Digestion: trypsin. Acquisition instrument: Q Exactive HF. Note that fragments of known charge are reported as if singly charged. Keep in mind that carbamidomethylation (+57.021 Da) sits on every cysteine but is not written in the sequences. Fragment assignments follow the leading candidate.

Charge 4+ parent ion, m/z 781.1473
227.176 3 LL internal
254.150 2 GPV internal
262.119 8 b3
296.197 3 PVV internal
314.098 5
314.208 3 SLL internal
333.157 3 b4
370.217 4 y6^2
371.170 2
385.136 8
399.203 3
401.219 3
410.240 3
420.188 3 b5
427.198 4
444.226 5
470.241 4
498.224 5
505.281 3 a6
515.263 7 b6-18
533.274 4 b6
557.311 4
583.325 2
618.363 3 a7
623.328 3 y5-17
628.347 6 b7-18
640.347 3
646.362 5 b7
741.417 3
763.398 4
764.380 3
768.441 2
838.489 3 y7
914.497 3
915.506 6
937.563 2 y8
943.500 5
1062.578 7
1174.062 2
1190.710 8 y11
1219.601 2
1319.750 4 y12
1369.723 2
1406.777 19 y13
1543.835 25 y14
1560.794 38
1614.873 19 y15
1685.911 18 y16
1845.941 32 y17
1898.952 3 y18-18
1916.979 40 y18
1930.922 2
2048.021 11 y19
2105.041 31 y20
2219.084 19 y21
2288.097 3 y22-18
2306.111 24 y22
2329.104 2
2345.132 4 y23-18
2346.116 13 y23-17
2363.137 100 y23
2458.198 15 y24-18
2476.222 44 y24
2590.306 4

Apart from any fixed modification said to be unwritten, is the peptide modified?
No modification to report.

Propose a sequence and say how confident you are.
GGFASLLLGSNGMACAAHSEGPVVVVPRPDR (secure)